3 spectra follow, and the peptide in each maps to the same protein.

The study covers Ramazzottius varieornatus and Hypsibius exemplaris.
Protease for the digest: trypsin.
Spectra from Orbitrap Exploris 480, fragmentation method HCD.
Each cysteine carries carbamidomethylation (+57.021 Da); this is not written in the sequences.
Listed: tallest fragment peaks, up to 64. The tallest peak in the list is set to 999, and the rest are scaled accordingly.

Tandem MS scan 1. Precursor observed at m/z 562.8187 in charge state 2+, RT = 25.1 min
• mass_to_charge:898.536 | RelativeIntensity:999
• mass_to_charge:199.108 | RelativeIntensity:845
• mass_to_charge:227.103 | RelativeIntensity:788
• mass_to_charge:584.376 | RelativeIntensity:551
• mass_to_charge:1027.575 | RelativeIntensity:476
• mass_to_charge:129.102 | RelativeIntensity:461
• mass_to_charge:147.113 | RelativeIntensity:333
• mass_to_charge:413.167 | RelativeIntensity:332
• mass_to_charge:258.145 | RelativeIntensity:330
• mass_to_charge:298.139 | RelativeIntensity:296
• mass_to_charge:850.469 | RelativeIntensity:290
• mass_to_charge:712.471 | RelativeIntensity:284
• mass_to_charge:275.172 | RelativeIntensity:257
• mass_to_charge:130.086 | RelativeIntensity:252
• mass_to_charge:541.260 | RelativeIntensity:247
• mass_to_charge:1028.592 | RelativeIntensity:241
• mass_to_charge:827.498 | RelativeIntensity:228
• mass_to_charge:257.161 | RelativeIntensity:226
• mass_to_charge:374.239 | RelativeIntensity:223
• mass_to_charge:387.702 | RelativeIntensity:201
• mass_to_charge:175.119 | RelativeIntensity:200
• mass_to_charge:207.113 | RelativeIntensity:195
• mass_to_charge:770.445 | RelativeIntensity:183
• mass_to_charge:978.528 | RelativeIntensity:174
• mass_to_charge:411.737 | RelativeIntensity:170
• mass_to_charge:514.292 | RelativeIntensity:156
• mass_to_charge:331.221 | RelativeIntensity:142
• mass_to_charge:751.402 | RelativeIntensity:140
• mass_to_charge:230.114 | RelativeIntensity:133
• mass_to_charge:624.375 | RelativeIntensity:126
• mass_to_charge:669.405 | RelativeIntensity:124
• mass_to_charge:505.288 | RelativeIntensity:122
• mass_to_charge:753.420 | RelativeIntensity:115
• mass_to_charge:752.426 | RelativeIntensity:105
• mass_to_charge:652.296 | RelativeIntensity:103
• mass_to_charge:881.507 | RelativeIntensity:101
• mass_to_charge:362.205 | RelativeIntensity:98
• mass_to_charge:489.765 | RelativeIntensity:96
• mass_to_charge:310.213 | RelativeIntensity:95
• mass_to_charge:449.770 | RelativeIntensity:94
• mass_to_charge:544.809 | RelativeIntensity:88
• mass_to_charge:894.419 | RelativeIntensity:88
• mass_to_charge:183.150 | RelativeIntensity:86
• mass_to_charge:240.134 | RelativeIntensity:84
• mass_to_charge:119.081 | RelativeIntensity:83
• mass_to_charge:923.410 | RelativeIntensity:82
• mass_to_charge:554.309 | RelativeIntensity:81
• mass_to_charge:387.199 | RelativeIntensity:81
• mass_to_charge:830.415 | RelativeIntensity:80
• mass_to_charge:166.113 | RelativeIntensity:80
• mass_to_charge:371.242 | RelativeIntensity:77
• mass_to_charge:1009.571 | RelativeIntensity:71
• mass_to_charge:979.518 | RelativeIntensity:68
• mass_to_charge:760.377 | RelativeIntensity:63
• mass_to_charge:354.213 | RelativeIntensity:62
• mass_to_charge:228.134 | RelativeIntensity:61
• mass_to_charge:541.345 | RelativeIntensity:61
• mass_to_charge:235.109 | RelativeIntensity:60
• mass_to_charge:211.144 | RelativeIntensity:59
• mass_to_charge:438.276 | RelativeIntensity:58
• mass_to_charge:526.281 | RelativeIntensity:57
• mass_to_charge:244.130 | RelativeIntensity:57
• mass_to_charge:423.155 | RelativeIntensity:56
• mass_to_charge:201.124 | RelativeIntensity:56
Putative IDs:
1. PEADKPIVQK | secure, 99%
Peaks accounted for:
• mass_to_charge:898.536 | RelativeIntensity:999 | assignment:y8
• mass_to_charge:199.108 | RelativeIntensity:845 | assignment:a2
• mass_to_charge:227.103 | RelativeIntensity:788 | assignment:b2
• mass_to_charge:584.376 | RelativeIntensity:551 | assignment:y5
• mass_to_charge:1027.575 | RelativeIntensity:476 | assignment:y9
• mass_to_charge:129.102 | RelativeIntensity:461 | assignment:y1-H2O
• mass_to_charge:147.113 | RelativeIntensity:333 | assignment:y1
• mass_to_charge:413.167 | RelativeIntensity:332 | assignment:b4
• mass_to_charge:258.145 | RelativeIntensity:330 | assignment:y2-NH3
• mass_to_charge:298.139 | RelativeIntensity:296 | assignment:b3
• mass_to_charge:850.469 | RelativeIntensity:290 | assignment:b8
• mass_to_charge:712.471 | RelativeIntensity:284 | assignment:y6
• mass_to_charge:275.172 | RelativeIntensity:257 | assignment:y2
• mass_to_charge:130.086 | RelativeIntensity:252 | assignment:y1-NH3
• mass_to_charge:541.260 | RelativeIntensity:247 | assignment:b5
• mass_to_charge:1028.592 | RelativeIntensity:241 | assignment:?
• mass_to_charge:827.498 | RelativeIntensity:228 | assignment:y7
• mass_to_charge:257.161 | RelativeIntensity:226 | assignment:y2-H2O
• mass_to_charge:374.239 | RelativeIntensity:223 | assignment:y3
• mass_to_charge:387.702 | RelativeIntensity:201 | assignment:?
• mass_to_charge:175.119 | RelativeIntensity:200 | assignment:?
• mass_to_charge:207.113 | RelativeIntensity:195 | assignment:?
• mass_to_charge:770.445 | RelativeIntensity:183 | assignment:?
• mass_to_charge:978.528 | RelativeIntensity:174 | assignment:b9
• mass_to_charge:411.737 | RelativeIntensity:170 | assignment:?
• mass_to_charge:514.292 | RelativeIntensity:156 | assignment:y9 2+
• mass_to_charge:331.221 | RelativeIntensity:142 | assignment:?
• mass_to_charge:751.402 | RelativeIntensity:140 | assignment:b7
• mass_to_charge:230.114 | RelativeIntensity:133 | assignment:?
• mass_to_charge:624.375 | RelativeIntensity:126 | assignment:?
• mass_to_charge:669.405 | RelativeIntensity:124 | assignment:?
• mass_to_charge:505.288 | RelativeIntensity:122 | assignment:y9-H2O 2+
• mass_to_charge:753.420 | RelativeIntensity:115 | assignment:?
• mass_to_charge:752.426 | RelativeIntensity:105 | assignment:?
• mass_to_charge:652.296 | RelativeIntensity:103 | assignment:?
• mass_to_charge:881.507 | RelativeIntensity:101 | assignment:y8-NH3
• mass_to_charge:362.205 | RelativeIntensity:98 | assignment:?
• mass_to_charge:489.765 | RelativeIntensity:96 | assignment:b9 2+
• mass_to_charge:310.213 | RelativeIntensity:95 | assignment:internal-PIV
• mass_to_charge:449.770 | RelativeIntensity:94 | assignment:y8 2+
• mass_to_charge:544.809 | RelativeIntensity:88 | assignment:?
• mass_to_charge:894.419 | RelativeIntensity:88 | assignment:?
• mass_to_charge:183.150 | RelativeIntensity:86 | assignment:internal-PI-CO
• mass_to_charge:240.134 | RelativeIntensity:84 | assignment:?
• mass_to_charge:119.081 | RelativeIntensity:83 | assignment:?
• mass_to_charge:923.410 | RelativeIntensity:82 | assignment:?
• mass_to_charge:554.309 | RelativeIntensity:81 | assignment:precursor-NH3 2+
• mass_to_charge:387.199 | RelativeIntensity:81 | assignment:?
• mass_to_charge:830.415 | RelativeIntensity:80 | assignment:?
• mass_to_charge:166.113 | RelativeIntensity:80 | assignment:?
• mass_to_charge:371.242 | RelativeIntensity:77 | assignment:?
• mass_to_charge:1009.571 | RelativeIntensity:71 | assignment:y9-H2O
• mass_to_charge:979.518 | RelativeIntensity:68 | assignment:?
• mass_to_charge:760.377 | RelativeIntensity:63 | assignment:?
• mass_to_charge:354.213 | RelativeIntensity:62 | assignment:?
• mass_to_charge:228.134 | RelativeIntensity:61 | assignment:internal-VQ
• mass_to_charge:541.345 | RelativeIntensity:61 | assignment:?
• mass_to_charge:235.109 | RelativeIntensity:60 | assignment:?
• mass_to_charge:211.144 | RelativeIntensity:59 | assignment:internal-PI
• mass_to_charge:438.276 | RelativeIntensity:58 | assignment:?
• mass_to_charge:526.281 | RelativeIntensity:57 | assignment:?
• mass_to_charge:244.130 | RelativeIntensity:57 | assignment:internal-DK
• mass_to_charge:423.155 | RelativeIntensity:56 | assignment:?
• mass_to_charge:201.124 | RelativeIntensity:56 | assignment:?

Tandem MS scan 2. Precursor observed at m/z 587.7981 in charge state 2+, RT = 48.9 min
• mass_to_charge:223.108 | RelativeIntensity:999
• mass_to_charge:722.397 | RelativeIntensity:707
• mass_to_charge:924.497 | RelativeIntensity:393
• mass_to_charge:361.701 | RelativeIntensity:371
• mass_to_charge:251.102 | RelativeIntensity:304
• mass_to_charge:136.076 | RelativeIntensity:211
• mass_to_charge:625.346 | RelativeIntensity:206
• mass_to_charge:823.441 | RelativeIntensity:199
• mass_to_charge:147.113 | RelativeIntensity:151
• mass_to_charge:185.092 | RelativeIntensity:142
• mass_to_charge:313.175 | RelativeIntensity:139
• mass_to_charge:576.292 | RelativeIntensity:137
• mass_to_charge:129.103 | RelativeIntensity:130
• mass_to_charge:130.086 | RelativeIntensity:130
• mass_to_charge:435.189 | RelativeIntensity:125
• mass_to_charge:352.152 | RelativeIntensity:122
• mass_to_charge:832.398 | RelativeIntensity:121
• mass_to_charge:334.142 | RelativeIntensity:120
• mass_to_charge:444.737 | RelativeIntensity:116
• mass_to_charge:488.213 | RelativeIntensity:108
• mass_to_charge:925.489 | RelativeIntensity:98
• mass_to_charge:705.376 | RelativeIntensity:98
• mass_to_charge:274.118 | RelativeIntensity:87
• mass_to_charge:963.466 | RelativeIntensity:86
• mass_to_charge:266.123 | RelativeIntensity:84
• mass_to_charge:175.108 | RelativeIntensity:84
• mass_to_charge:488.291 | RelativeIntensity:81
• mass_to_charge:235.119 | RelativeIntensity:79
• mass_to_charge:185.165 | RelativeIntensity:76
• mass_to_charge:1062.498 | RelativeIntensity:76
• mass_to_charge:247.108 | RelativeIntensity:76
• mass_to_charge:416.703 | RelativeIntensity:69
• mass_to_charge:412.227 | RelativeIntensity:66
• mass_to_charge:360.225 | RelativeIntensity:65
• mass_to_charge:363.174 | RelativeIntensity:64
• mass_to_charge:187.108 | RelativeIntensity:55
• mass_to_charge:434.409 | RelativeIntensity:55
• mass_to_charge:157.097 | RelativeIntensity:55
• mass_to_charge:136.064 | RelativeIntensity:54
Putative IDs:
1. SYTTPHQNVK | secure, 99%
Peaks accounted for:
• mass_to_charge:223.108 | RelativeIntensity:999 | assignment:a2
• mass_to_charge:722.397 | RelativeIntensity:707 | assignment:y6
• mass_to_charge:924.497 | RelativeIntensity:393 | assignment:y8
• mass_to_charge:361.701 | RelativeIntensity:371 | assignment:y6 2+
• mass_to_charge:251.102 | RelativeIntensity:304 | assignment:b2
• mass_to_charge:136.076 | RelativeIntensity:211 | assignment:imm Y
• mass_to_charge:625.346 | RelativeIntensity:206 | assignment:y5
• mass_to_charge:823.441 | RelativeIntensity:199 | assignment:y7
• mass_to_charge:147.113 | RelativeIntensity:151 | assignment:y1
• mass_to_charge:185.092 | RelativeIntensity:142 | assignment:?
• mass_to_charge:313.175 | RelativeIntensity:139 | assignment:y5 2+
• mass_to_charge:576.292 | RelativeIntensity:137 | assignment:internal-PHQNV
• mass_to_charge:129.103 | RelativeIntensity:130 | assignment:y1-H2O
• mass_to_charge:130.086 | RelativeIntensity:130 | assignment:y1-NH3
• mass_to_charge:435.189 | RelativeIntensity:125 | assignment:b4-H2O
• mass_to_charge:352.152 | RelativeIntensity:122 | assignment:b3
• mass_to_charge:832.398 | RelativeIntensity:121 | assignment:?
• mass_to_charge:334.142 | RelativeIntensity:120 | assignment:b3-H2O
• mass_to_charge:444.737 | RelativeIntensity:116 | assignment:?
• mass_to_charge:488.213 | RelativeIntensity:108 | assignment:?
• mass_to_charge:925.489 | RelativeIntensity:98 | assignment:?
• mass_to_charge:705.376 | RelativeIntensity:98 | assignment:y6-NH3
• mass_to_charge:274.118 | RelativeIntensity:87 | assignment:?
• mass_to_charge:963.466 | RelativeIntensity:86 | assignment:?
• mass_to_charge:266.123 | RelativeIntensity:84 | assignment:?
• mass_to_charge:175.108 | RelativeIntensity:84 | assignment:?
• mass_to_charge:488.291 | RelativeIntensity:81 | assignment:y4
• mass_to_charge:235.119 | RelativeIntensity:79 | assignment:internal-PH
• mass_to_charge:185.165 | RelativeIntensity:76 | assignment:?
• mass_to_charge:1062.498 | RelativeIntensity:76 | assignment:?
• mass_to_charge:247.108 | RelativeIntensity:76 | assignment:?
• mass_to_charge:416.703 | RelativeIntensity:69 | assignment:?
• mass_to_charge:412.227 | RelativeIntensity:66 | assignment:y7 2+
• mass_to_charge:360.225 | RelativeIntensity:65 | assignment:y3
• mass_to_charge:363.174 | RelativeIntensity:64 | assignment:?
• mass_to_charge:187.108 | RelativeIntensity:55 | assignment:?
• mass_to_charge:434.409 | RelativeIntensity:55 | assignment:?
• mass_to_charge:157.097 | RelativeIntensity:55 | assignment:?
• mass_to_charge:136.064 | RelativeIntensity:54 | assignment:?

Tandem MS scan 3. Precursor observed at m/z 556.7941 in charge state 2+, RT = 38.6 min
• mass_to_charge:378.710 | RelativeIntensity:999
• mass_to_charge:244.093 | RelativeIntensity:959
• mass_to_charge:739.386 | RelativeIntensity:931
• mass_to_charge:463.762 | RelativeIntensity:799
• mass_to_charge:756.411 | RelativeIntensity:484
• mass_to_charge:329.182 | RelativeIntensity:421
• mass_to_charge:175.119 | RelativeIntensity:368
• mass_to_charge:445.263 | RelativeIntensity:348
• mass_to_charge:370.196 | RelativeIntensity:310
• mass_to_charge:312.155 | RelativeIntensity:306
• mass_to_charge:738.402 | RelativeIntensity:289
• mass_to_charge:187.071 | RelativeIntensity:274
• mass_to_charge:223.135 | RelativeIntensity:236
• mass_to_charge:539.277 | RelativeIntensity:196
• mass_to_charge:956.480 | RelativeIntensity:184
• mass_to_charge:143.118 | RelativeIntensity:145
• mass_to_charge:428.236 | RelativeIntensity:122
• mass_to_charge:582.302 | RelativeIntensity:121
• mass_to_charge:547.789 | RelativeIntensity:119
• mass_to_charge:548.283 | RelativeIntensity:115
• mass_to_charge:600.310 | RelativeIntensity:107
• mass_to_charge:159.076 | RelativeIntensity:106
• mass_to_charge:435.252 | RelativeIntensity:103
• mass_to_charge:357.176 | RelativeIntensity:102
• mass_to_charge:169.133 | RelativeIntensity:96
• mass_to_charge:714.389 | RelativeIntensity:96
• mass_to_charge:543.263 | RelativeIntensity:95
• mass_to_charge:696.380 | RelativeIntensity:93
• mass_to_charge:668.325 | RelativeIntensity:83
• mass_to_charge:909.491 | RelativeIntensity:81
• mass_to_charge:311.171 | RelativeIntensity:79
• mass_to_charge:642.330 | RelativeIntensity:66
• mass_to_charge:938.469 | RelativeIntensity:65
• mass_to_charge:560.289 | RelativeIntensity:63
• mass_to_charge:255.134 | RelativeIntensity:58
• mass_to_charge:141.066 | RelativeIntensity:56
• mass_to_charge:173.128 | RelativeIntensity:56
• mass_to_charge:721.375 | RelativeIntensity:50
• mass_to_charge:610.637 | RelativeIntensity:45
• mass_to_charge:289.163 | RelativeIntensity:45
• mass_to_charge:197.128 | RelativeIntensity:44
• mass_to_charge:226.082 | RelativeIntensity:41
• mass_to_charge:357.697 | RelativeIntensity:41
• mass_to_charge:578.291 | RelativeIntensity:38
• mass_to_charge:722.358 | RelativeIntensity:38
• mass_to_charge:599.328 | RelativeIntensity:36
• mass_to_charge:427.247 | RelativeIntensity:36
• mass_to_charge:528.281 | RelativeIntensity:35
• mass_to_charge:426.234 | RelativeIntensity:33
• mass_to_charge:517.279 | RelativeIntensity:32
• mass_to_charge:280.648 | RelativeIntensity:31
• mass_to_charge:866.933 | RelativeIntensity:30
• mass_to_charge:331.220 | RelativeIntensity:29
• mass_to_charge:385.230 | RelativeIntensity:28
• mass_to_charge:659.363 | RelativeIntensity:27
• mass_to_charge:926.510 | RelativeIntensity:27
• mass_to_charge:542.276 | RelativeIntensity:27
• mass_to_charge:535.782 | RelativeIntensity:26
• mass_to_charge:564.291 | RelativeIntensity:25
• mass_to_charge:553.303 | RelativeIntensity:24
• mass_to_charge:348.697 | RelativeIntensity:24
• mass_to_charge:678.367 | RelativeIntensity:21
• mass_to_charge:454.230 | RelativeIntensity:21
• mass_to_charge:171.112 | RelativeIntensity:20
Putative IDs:
1. GEGLPVDNRR | secure, 99%
Peaks accounted for:
• mass_to_charge:378.710 | RelativeIntensity:999 | assignment:y6 2+
• mass_to_charge:244.093 | RelativeIntensity:959 | assignment:b3
• mass_to_charge:739.386 | RelativeIntensity:931 | assignment:y6-NH3
• mass_to_charge:463.762 | RelativeIntensity:799 | assignment:y8 2+
• mass_to_charge:756.411 | RelativeIntensity:484 | assignment:y6
• mass_to_charge:329.182 | RelativeIntensity:421 | assignment:a4
• mass_to_charge:175.119 | RelativeIntensity:368 | assignment:y1
• mass_to_charge:445.263 | RelativeIntensity:348 | assignment:y3
• mass_to_charge:370.196 | RelativeIntensity:310 | assignment:y6-NH3 2+
• mass_to_charge:312.155 | RelativeIntensity:306 | assignment:internal-PVD
• mass_to_charge:738.402 | RelativeIntensity:289 | assignment:y6-H2O
• mass_to_charge:187.071 | RelativeIntensity:274 | assignment:b2
• mass_to_charge:223.135 | RelativeIntensity:236 | assignment:?
• mass_to_charge:539.277 | RelativeIntensity:196 | assignment:?
• mass_to_charge:956.480 | RelativeIntensity:184 | assignment:?
• mass_to_charge:143.118 | RelativeIntensity:145 | assignment:internal-GL-CO
• mass_to_charge:428.236 | RelativeIntensity:122 | assignment:y3-NH3
• mass_to_charge:582.302 | RelativeIntensity:121 | assignment:internal-PVDNR
• mass_to_charge:547.789 | RelativeIntensity:119 | assignment:precursor-H2O 2+
• mass_to_charge:548.283 | RelativeIntensity:115 | assignment:precursor-NH3 2+
• mass_to_charge:600.310 | RelativeIntensity:107 | assignment:?
• mass_to_charge:159.076 | RelativeIntensity:106 | assignment:a2
• mass_to_charge:435.252 | RelativeIntensity:103 | assignment:y7 2+
• mass_to_charge:357.176 | RelativeIntensity:102 | assignment:b4
• mass_to_charge:169.133 | RelativeIntensity:96 | assignment:internal-PV-CO
• mass_to_charge:714.389 | RelativeIntensity:96 | assignment:?
• mass_to_charge:543.263 | RelativeIntensity:95 | assignment:y4-NH3
• mass_to_charge:696.380 | RelativeIntensity:93 | assignment:?
• mass_to_charge:668.325 | RelativeIntensity:83 | assignment:b7
• mass_to_charge:909.491 | RelativeIntensity:81 | assignment:y8-NH3
• mass_to_charge:311.171 | RelativeIntensity:79 | assignment:?
• mass_to_charge:642.330 | RelativeIntensity:66 | assignment:y5-NH3
• mass_to_charge:938.469 | RelativeIntensity:65 | assignment:b9
• mass_to_charge:560.289 | RelativeIntensity:63 | assignment:y4
• mass_to_charge:255.134 | RelativeIntensity:58 | assignment:?
• mass_to_charge:141.066 | RelativeIntensity:56 | assignment:?
• mass_to_charge:173.128 | RelativeIntensity:56 | assignment:?
• mass_to_charge:721.375 | RelativeIntensity:50 | assignment:?
• mass_to_charge:610.637 | RelativeIntensity:45 | assignment:?
• mass_to_charge:289.163 | RelativeIntensity:45 | assignment:?
• mass_to_charge:197.128 | RelativeIntensity:44 | assignment:internal-PV
• mass_to_charge:226.082 | RelativeIntensity:41 | assignment:b3-H2O
• mass_to_charge:357.697 | RelativeIntensity:41 | assignment:?
• mass_to_charge:578.291 | RelativeIntensity:38 | assignment:?
• mass_to_charge:722.358 | RelativeIntensity:38 | assignment:?
• mass_to_charge:599.328 | RelativeIntensity:36 | assignment:?
• mass_to_charge:427.247 | RelativeIntensity:36 | assignment:?
• mass_to_charge:528.281 | RelativeIntensity:35 | assignment:y9 2+
• mass_to_charge:426.234 | RelativeIntensity:33 | assignment:a5
• mass_to_charge:517.279 | RelativeIntensity:32 | assignment:?
• mass_to_charge:280.648 | RelativeIntensity:31 | assignment:?
• mass_to_charge:866.933 | RelativeIntensity:30 | assignment:?
• mass_to_charge:331.220 | RelativeIntensity:29 | assignment:y2
• mass_to_charge:385.230 | RelativeIntensity:28 | assignment:?
• mass_to_charge:659.363 | RelativeIntensity:27 | assignment:y5
• mass_to_charge:926.510 | RelativeIntensity:27 | assignment:y8
• mass_to_charge:542.276 | RelativeIntensity:27 | assignment:y4-H2O
• mass_to_charge:535.782 | RelativeIntensity:26 | assignment:?
• mass_to_charge:564.291 | RelativeIntensity:25 | assignment:?
• mass_to_charge:553.303 | RelativeIntensity:24 | assignment:b6
• mass_to_charge:348.697 | RelativeIntensity:24 | assignment:?
• mass_to_charge:678.367 | RelativeIntensity:21 | assignment:?
• mass_to_charge:454.230 | RelativeIntensity:21 | assignment:b5
• mass_to_charge:171.112 | RelativeIntensity:20 | assignment:internal-GL

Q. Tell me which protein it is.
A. Vitellogenin (RvY_01073-1, A0A1D1UL42, Ramazzottius varieornatus).